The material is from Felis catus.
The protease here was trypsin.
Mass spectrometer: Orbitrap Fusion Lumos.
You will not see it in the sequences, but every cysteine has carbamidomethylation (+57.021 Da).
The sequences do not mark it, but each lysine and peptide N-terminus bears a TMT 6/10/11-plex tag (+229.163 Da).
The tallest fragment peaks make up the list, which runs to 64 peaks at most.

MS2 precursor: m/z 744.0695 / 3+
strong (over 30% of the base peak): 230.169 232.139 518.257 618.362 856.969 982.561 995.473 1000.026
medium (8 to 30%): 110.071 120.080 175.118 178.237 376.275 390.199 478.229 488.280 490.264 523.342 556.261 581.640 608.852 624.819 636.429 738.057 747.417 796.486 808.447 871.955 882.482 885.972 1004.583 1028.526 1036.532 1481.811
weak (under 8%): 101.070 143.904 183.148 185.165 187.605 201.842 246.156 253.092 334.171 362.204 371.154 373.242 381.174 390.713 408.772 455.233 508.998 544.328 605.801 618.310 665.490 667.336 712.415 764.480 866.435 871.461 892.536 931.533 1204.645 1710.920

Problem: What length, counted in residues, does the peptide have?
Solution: Peptide length = 18 residues.

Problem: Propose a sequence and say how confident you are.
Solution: CQPPPGEPRPLQALLDGR - 99%

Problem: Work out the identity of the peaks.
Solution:
* 101.07 = imm(Q)
* 175.12 = y1
* 230.17 = whole tag
* 232.14 = y2
* 362.20 = a1
* 381.17 = internal-PPGE
* 390.20 = b1
* 478.23 = internal-PPPGE
* 490.26 = a2
* 518.26 = b2
* 618.36 = y11^2
* 624.82 = b9^2
* 738.06 = prec-H2O^3
* 808.45 = y15^2
* 856.97 = y16^2
* 866.44 = b6
* 885.97 = b14^2
* 982.56 = y9
* 995.47 = b7
* 1000.03 = b16^2

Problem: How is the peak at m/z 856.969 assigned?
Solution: The annotation at m/z 856.969 is y16^2, which stands for the last 16 residues (PPPGEPRPLQALLDGR), charge 2+.

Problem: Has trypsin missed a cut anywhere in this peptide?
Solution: Zero.